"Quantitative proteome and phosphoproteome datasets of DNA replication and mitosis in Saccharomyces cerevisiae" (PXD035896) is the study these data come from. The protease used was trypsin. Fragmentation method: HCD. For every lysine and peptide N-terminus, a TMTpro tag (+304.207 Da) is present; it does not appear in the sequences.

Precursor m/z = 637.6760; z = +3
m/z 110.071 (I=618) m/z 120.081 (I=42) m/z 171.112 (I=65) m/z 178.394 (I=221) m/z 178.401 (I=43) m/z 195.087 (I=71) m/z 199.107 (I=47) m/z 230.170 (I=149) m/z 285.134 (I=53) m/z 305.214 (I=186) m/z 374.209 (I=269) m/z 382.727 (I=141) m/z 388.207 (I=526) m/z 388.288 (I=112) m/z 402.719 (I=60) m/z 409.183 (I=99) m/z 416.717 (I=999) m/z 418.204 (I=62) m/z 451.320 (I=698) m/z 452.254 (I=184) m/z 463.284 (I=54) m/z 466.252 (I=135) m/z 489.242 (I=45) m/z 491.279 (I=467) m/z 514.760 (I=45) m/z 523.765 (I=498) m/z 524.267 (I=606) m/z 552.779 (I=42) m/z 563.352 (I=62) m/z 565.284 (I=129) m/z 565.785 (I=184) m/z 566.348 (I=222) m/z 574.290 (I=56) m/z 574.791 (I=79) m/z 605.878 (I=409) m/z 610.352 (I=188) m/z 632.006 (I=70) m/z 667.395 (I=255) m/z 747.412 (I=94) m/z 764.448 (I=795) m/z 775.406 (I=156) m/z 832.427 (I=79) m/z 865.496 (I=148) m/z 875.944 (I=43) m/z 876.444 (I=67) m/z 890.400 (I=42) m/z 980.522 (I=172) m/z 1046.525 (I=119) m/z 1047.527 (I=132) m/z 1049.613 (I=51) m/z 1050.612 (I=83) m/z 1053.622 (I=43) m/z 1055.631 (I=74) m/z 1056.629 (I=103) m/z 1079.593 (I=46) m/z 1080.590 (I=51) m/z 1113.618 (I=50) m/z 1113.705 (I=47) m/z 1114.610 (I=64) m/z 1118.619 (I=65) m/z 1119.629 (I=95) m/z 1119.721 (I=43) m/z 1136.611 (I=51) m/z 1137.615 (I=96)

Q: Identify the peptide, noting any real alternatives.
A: GEFHGVDTPTDK, probability 0.99

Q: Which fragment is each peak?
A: 416.717: b5(2+); 764.448: y4; 451.320: y1; 110.071: imm(H); 524.267: b7(2+) M+1; 388.207: b4(2+); 523.765: b7(2+); 491.279: b2; 667.395: y3; 566.348: y2; 610.352: a3; 305.214: cleaved tag; 980.522: y6; 775.406: b4; 865.496: y5; 382.727: y4(2+); 466.252: b6(2+); 1047.527: b7 M+1; 565.284: b8-H2O(2+); 1046.525: b7; 409.183: int HGVD; 747.412: a4; 574.791: b8(2+) M+1; 832.427: b5; 195.087: int HG; 632.006: p-NH3(3+); 171.112: int TP-CO; 574.290: b8(2+); 463.284: a2; 285.134: int FH; 1136.611: y8; 1080.590: y7 M+1; 199.107: int TP; 1079.593: y7; 514.760: b7-H2O(2+); 120.081: imm(F)

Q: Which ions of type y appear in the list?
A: y1, y2, y3, y4, y5, y6, y7 and y8.

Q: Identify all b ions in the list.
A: b2, b4, b5, b6, b7 and b8.

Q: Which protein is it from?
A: Congo red hypersensitive protein 1 (CRH1, P53301), residues 163 to 174.